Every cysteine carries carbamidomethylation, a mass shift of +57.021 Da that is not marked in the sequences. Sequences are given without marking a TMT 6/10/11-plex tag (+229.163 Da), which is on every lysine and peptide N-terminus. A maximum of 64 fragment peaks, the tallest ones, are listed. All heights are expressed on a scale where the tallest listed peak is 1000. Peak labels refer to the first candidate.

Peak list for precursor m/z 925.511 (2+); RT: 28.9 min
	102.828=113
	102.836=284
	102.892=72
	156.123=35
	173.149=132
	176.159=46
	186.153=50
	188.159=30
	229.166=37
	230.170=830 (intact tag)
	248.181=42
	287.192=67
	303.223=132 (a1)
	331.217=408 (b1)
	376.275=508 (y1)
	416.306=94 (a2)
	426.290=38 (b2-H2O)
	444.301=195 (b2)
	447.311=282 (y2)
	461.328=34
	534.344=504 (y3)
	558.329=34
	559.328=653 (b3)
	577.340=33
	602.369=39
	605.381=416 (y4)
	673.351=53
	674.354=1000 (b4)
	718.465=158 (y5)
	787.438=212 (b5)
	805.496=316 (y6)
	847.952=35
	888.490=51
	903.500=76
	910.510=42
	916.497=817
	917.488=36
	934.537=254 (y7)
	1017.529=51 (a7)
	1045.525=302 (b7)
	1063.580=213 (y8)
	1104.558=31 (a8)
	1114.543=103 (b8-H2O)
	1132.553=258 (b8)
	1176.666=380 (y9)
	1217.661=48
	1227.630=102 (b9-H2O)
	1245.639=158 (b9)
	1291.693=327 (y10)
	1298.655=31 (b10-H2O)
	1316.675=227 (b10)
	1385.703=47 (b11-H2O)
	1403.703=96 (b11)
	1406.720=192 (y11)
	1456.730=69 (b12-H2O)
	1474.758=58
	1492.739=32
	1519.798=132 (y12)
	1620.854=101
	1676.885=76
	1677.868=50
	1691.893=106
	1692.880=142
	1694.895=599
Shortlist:
1) TIDDLEESLASAK | 99%
Modifications: only the fixed ones
Explained intensity: 72%
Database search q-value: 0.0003

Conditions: Source organism: Gallus gallus. The sample: strain: specific-pathogen-free chicken; material: bursa of Fabricius; fraction: 5. Digestion: trypsin. Spectra were recorded on Q Exactive Plus using HCD fragmentation.